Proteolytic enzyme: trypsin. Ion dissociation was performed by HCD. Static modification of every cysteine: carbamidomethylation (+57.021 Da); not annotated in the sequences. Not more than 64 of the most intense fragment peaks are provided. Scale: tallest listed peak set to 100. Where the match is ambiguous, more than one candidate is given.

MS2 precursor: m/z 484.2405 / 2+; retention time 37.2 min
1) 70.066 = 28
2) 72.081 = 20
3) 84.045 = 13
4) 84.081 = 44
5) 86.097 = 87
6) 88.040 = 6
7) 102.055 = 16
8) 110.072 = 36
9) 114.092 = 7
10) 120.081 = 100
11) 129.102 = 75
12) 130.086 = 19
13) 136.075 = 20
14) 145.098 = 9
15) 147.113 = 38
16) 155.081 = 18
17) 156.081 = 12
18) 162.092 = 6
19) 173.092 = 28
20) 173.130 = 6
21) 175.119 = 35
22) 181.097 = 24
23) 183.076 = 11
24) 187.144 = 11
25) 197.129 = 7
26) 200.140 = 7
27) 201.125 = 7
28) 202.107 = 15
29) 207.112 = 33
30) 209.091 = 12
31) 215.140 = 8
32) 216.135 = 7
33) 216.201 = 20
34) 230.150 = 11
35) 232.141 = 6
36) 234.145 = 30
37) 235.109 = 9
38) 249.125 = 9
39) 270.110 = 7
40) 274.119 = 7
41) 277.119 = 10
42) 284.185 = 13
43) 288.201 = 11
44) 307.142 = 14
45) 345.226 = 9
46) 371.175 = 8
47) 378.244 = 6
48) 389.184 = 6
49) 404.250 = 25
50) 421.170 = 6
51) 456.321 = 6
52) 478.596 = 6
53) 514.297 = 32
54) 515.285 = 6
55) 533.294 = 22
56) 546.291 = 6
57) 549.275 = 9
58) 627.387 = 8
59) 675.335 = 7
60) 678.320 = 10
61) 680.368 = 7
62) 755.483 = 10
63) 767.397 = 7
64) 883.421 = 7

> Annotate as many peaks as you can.
147.11: y1
234.15: y2
404.25: y4
533.29: y5
680.37: y6
767.40: y7
129.10: y1-H2O
130.09: y1-NH3
216.14: y2-H2O
515.29: y5-H2O
183.08: b2-H2O
270.11: b3-H2O
102.06: a1
173.09: a2
421.17: int. SFEG
84.05: immonium E-H2O
84.08: immonium K-NH3
86.10: immonium L/I
120.08: immonium F

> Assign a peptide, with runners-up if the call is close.
#1 EASFEGISK, confident

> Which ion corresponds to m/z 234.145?
At m/z 234.145 the ion is y2, which denotes the last 2 residues (SK), charge 1+.